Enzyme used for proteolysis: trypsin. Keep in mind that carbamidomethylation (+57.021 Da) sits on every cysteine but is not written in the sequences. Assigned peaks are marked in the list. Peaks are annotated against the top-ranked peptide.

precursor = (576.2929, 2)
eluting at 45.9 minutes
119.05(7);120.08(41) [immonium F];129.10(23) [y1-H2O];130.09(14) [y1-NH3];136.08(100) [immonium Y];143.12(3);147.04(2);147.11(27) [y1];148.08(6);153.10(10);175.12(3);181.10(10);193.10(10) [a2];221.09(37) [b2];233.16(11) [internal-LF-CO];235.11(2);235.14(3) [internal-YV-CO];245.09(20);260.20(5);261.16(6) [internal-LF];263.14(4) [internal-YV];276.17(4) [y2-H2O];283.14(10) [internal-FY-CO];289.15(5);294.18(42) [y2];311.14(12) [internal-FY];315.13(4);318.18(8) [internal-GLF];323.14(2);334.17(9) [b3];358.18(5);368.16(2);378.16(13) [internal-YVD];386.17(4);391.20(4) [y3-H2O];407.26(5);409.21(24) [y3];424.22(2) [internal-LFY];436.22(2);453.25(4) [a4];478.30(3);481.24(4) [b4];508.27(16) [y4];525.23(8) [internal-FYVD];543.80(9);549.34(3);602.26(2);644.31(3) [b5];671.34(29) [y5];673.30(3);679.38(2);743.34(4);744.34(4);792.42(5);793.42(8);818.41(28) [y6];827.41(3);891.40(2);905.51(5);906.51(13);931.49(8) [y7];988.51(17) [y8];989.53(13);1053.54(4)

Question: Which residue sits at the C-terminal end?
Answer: K, that is, lysine.

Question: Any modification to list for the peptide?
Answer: None.

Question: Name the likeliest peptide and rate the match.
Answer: YGLFYVDFK
Assignment confidence: very high, 99%
Also possible: none found

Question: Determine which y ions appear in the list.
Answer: y1, y2, y3, y4, y5, y6, y7 and y8.

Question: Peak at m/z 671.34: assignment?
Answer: That peak, m/z 671.34, is y5: the last 5 residues (YVDFK), charge 1+.

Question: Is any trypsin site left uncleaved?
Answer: Missed cleavages: none.